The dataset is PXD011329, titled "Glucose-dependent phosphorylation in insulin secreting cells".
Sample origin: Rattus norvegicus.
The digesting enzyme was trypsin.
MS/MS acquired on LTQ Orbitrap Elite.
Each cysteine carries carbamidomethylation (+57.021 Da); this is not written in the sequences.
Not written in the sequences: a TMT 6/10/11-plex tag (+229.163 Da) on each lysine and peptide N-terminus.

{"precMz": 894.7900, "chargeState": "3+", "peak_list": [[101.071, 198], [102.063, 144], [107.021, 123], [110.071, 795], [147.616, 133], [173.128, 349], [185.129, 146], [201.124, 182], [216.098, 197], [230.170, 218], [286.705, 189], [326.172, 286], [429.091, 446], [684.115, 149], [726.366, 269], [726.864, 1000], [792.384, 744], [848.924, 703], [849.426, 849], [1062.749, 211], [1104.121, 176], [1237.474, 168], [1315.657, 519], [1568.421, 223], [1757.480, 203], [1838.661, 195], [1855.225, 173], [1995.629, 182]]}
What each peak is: {"b11": 1315.657, "b12(2+)": 726.864, "b13(2+)": 792.384, "b14(2+)": 848.924, "internal-LS-CO": 173.128, "internal-LS": 201.124, "internal-SQ": 216.098, "internal-VEP": 326.172, "imm(Q)": 101.071, "imm(H)": 110.071, "cleaved tag": 230.170, "b14(2+) isotope": 849.426}
Hits:
1. GVEPSTEDLSAHMLPLDSQGASLV [possible, 60%]
Observed mass: 2681.348 Da